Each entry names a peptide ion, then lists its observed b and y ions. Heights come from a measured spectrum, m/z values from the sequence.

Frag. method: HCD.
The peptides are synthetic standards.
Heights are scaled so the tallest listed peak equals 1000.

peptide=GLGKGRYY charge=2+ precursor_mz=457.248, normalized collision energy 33
[
171.1128 150 b2
182.0812 110 y1
228.1343 20 b3
285.1795 30 b6^2+
343.6847 80 y5^2+
345.1445 30 y2
366.7112 10 b7^2+
372.1954 430 y6^2+
428.7374 110 y7^2+
501.2456 20 y3
558.2671 670 y4
569.3518 20 b6
686.3621 150 y5
743.3835 1000 y6
]

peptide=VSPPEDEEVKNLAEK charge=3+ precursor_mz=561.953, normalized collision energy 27
[
147.1128 22 y1
187.1077 178 b2
401.2451 67 y7^2+
530.2877 44 y9^2+
574.3195 44 y5
700.8488 444 y12^2+
749.3752 1000 y13^2+
792.8912 133 y14^2+
]

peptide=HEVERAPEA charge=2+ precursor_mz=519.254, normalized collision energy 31
[
267.1088 510 b2
316.1503 180 y3
326.1641 80 b5^2+
366.1772 80 b3
474.7303 110 b8^2+
543.2885 90 y5
672.3311 200 y6
722.3580 80 b6
771.3995 970 y7
900.4421 1000 y8
]

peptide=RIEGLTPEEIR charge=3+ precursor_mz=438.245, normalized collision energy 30
[
175.1190 140 y1
270.1924 20 b2
288.2030 230 y2
322.1741 630 y5^2+
335.6978 140 b6^2+
372.6980 30 y6^2+
399.2350 100 b3
417.2456 200 y3
456.2565 440 b4
546.2882 390 y4
569.3406 740 b5
643.3409 1000 y5
670.3882 210 b6
744.3887 50 y6
]

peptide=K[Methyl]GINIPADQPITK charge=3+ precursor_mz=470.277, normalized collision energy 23
[
147.1128 30 y1
214.1368 10 b4^2+
248.1605 50 y2
313.2234 20 b3
319.2052 80 b6^2+
427.2664 530 b4
435.2400 1000 y8^2+
458.2973 120 y4
540.3504 690 b5
586.3559 70 y5
701.3828 210 y6
708.4403 30 b7
772.4199 240 y7
823.4672 30 b8
869.4727 490 y8
951.5258 20 b9
]

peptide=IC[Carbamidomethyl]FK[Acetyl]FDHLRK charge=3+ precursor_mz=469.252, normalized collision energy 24
[
274.1220 120 b2
277.1821 40 y4^2+
303.2139 10 y2
408.2298 20 y6^2+
416.2980 20 y3
493.2825 90 y7^2+
553.3569 60 y4
566.8167 770 y8^2+
646.8320 1000 y9^2+
668.3839 30 y5
815.4523 60 y6
985.5578 20 y7
]

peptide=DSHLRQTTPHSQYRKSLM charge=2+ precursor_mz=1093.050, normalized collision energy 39
[
340.1252 590 b3
453.2092 180 b4
478.2694 130 y4
587.2916 50 b10^2+
609.3104 170 b5
630.8076 80 b11^2+
634.3705 80 y5
737.3689 60 b6
776.3686 50 b13^2+
797.4338 140 y6
838.4166 50 b7
854.4191 80 b14^2+
866.9492 70 y14^2+
918.4666 90 b15^2+
925.4924 90 y7
939.4643 230 b8
1012.5244 130 y8
1018.5247 160 b17^2+
1035.5367 1000 y17^2+
1173.5759 70 b10
1246.6361 340 y10
1347.6838 100 y11
]

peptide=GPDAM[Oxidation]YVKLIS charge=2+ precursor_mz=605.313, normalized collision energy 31
[
106.0499 100 y1
155.0815 260 b2
219.1339 370 y2
270.1085 630 b3
332.2180 30 y3
341.1456 250 b4
439.7075 70 b8^2+
460.3130 360 y4
488.1810 210 b5
496.2495 620 b9^2+
552.7916 130 b10^2+
559.3813 100 y5
576.8021 110 y10^2+
651.2443 130 b6
722.4447 120 y6
750.3127 550 b7
869.4801 170 y7
878.4077 350 b8
940.5172 90 y8
991.4918 1000 b9
1055.5442 100 y9
1104.5758 50 b10
]

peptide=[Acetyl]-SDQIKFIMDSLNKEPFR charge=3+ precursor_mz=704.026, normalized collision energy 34
[
175.1190 250 y1
245.0768 70 b2
322.1874 30 y2
338.6925 100 y5^2+
373.1354 590 b3
395.7140 180 y6^2+
419.2401 1000 y3
437.7371 10 b7^2+
452.2560 60 y7^2+
486.2195 290 b4
495.7720 300 y8^2+
503.2573 10 b8^2+
548.2827 570 y4
553.2855 60 y9^2+
604.2868 20 b10^2+
614.3144 40 b5
618.8057 120 y10^2+
675.3477 130 y11^2+
676.3777 420 y5
748.8820 260 y12^2+
761.3828 280 b6
790.4206 620 y6
812.9294 280 y13^2+
869.4714 90 y14^2+
874.4669 200 b7
903.5047 100 y7
990.5367 150 y8
1005.5074 30 b8
1105.5636 170 y9
1120.5343 80 b9
1207.5664 40 b10
1236.6041 120 y10
1349.6882 40 y11
1496.7566 40 y12
]

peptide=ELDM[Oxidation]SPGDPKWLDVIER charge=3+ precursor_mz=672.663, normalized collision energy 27
[
175.1190 40 y1
243.1339 50 b2
304.1616 20 y2
358.1609 20 b3
417.2456 40 y3
505.1963 20 b4
516.3140 80 y4
529.8033 50 y8^2+
578.3297 1000 y9^2+
592.2283 30 b5
631.3409 150 y5
635.8431 20 y10^2+
664.3539 50 y11^2+
712.8802 660 y12^2+
744.4250 140 y6
756.3963 370 y13^2+
829.9140 80 y14^2+
861.3295 30 b8
887.4274 210 y15^2+
930.5043 210 y7
1058.5994 10 y8
1155.6521 140 y9
]

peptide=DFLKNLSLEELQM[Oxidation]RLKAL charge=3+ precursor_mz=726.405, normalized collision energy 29
[
132.1019 222 y1
203.1390 222 y2
263.1026 667 b2
331.2340 111 y3
376.1867 111 b3
494.8022 111 y8^2+
559.3235 111 y9^2+
595.3086 222 b10^2+
680.3868 111 y11^2+
723.9029 222 y12^2+
731.4086 222 b6
747.4545 111 y6
780.4449 222 y13^2+
818.4407 222 b7
837.4664 1000 y14^2+
875.5131 333 y7
901.5139 778 y15^2+
923.9902 333 b15^2+
931.5247 111 b8
958.0559 333 y16^2+
988.0377 222 b16^2+
1189.6100 222 b10
]

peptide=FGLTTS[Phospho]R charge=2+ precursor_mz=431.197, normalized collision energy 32
[
175.1190 1000 y1
205.0972 890 b2
318.1812 70 b3
443.1650 50 y3
544.2126 260 y4
657.2968 70 y5
714.3182 250 y6
]

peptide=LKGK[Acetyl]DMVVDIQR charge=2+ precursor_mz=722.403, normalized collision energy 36
[
175.1190 190 y1
242.1863 90 b2
299.2078 20 b3
303.1775 60 y2
416.2616 500 y3
531.2885 130 y4
584.3402 30 b5
630.3569 190 y5
665.8610 300 y11^2+
729.4254 170 y6
814.4492 20 b7
860.4658 370 y7
975.4928 420 y8
1028.5444 20 b9
1145.5983 140 y9
1202.6198 1000 y10
]